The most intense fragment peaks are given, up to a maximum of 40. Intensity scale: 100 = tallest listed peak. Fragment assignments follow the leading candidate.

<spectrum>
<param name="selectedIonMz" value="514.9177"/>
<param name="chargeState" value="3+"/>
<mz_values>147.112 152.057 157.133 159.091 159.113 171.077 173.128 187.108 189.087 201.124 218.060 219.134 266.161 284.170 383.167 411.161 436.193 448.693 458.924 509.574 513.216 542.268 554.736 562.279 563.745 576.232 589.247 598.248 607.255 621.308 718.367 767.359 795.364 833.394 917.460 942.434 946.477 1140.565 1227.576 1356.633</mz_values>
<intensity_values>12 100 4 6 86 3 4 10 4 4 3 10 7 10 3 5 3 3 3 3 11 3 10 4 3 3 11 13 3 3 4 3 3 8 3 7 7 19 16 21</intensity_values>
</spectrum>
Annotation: y1 147.11; a2 159.11; b2 187.11; y2-H2O 266.16; y2 284.17; internal DTGH 411.16; y9^2 542.27; y4 562.28; y11^2 621.31; y6 718.37; y7 833.39; y8 946.48; y10 1140.57; y12 1356.63
Matches:
1. SVDTGHLDGVFMHK (99%)
Calculated mass: 1541.7297 Da
Error: +1.0 ppm
Intensity explained: 46%
Backbone bonds with an ion: 10 of 13
Source protein: Serine/threonine-protein kinase mig-15 (mig-15, Q23356)
Protein's organism: Caenorhabditis elegans
Precursor neutral mass: 1541.731 Da
Stretches of unproven order: S1-V2, G9-V10, F11-M12

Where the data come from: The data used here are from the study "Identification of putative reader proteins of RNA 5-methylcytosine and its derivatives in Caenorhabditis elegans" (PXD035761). Biological source: Caenorhabditis elegans. RNA pulldown study to find proteins that read 5-methylcytosine (m5C) and its oxidised derivatives (hm5C, hm5Cm, f5C) in C. elegans. Biotinylated RNA baits carrying modified cytosines in single-strand, double-strand and loop contexts were incubated with whole-worm lysates from gravid adults, with beads-only and unmodified-C baits as controls, in biological triplicate. Sample conditions: material: whole worm lysate, RNA bait pulldown; time: gravid adult; medium: NGM plates with E. coli HB101. The proteins had been digested by trypsin. Acquired on Q Exactive. Charge deconvolution was applied to those fragments whose charge was readable.